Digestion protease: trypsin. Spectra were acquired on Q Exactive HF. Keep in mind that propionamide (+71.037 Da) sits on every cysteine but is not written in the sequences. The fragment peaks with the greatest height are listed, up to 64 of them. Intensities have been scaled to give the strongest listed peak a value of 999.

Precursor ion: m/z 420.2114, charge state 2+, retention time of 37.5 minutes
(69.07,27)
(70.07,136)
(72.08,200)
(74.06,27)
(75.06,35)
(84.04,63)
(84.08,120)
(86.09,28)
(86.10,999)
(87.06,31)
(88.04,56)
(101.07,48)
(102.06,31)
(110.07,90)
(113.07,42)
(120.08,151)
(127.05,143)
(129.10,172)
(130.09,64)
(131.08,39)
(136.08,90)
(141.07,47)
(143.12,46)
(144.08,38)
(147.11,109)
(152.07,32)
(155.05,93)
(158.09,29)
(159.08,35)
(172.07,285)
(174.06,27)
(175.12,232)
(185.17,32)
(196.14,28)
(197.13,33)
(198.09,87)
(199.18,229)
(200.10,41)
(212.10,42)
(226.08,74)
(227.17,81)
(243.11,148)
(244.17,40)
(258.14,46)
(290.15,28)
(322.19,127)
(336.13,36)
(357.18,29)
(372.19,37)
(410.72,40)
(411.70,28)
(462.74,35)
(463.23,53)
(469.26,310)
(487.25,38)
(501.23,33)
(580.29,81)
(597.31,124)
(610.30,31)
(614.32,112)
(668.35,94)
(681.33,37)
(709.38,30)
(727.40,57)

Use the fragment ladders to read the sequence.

The uncharged mass of the precursor at m/z 420.2114 (2+) is 838.408 Da.

y ions, from the C-terminus, starting at water plus a proton (19.018):
y1 175.12: +156.10 = R
y2 322.19: +147.07 = F
y3 469.26: +147.07 = F
y4 597.31: +128.05 = Q
y5 668.35: +71.04 = A
From the last y ion to the whole peptide (MH+): 171.07 = maybe G + N; order not shown

b-ion series, N-terminus onward, starting at 1.007 (a proton):
b2 172.07: +171.06 = maybe G + N; order not shown
b3 243.11: +71.04 = A

Together the steps give <gap 171.06>AQFFR, with each open stretch written as its mass.

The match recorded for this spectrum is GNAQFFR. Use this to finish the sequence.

GN accounts for the 171.06 gap (calc. 171.064).
Total: 838.409 Da calculated, 838.408 Da from the precursor.

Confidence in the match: 99%
Interpreted peaks: 469.26 y3, 172.07 b2, 175.12 y1, 120.08 imm F, 243.11 b3, 322.19 y2, 597.31 y4, 668.35 y5, 155.05 b2-NH3, 580.29 y4-NH3, 226.08 b3-NH3, 84.04 imm Q-NH3, 101.07 imm Q, 144.08 a2, 87.06 imm N, 158.09 y1-NH3, 411.70 precursor-NH3 2+